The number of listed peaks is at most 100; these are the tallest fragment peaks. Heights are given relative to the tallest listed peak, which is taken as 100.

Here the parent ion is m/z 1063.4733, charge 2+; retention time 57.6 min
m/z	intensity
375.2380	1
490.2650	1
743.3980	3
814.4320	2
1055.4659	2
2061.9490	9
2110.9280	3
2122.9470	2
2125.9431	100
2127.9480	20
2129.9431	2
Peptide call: GQVGGDVNVEM[+15.9949]DAAPGVDLSR and an aluminium ion in place of three protons (+23.958 Da), position not fixed by the fragments
Confidence: 40%
Measured neutral mass: 2124.932 Da
Interpreted peaks:
2125.9431: parent
743.3980: y7
814.4320: y8
375.2380: y3
490.2650: y4

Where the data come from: The biological material was derived from Homo sapiens. Conditions of this sample: material: esophageal biopsy. Protein cleavage by trypsin. Analysis was carried out on timsTOF Pro 2.